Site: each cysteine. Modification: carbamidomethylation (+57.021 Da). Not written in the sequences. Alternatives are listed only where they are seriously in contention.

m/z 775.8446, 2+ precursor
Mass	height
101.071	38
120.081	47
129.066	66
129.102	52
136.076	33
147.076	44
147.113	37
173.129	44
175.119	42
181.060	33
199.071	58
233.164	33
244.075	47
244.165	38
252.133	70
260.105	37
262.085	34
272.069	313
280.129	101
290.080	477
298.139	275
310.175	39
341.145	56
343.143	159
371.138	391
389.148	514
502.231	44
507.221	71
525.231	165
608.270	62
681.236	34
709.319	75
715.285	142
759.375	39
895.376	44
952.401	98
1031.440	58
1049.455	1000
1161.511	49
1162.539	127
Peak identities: 1049.455 [y11], 389.148 [b3], 290.080 [b2], 371.138 [b3-H2O], 272.069 [b2-H2O], 525.231 [y11^2], 1162.539 [y12], 952.401 [y10], 709.319 [y7], 507.221 [y5], 608.270 [y6], 1031.440 [y11-H2O], 341.145 [int(PGGE)], 129.102 [y1-H2O], 502.231 [b4], 895.376 [y9], 260.105 [int(CV)], 147.113 [y1], 262.085 [a2]
Possible peptides:
1. ECVLPGGETTGDMGK (99%)
Mods: only the fixed ones | Elemental formula: C62H103N17O25S2 | Precursor error: -0.4 ppm | Intensity explained: 72% | Cleavages seen: 9 of 14 | Protein's organism: Mus musculus | Precursor neutral mass: 1549.675 Da | Residues whose order the peaks leave open: E1-C2, G7-E8, G11-G14

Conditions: Species of origin: Mus musculus. Digest: trypsin. Instrument used: Q Exactive. Fragmentation used: HCD.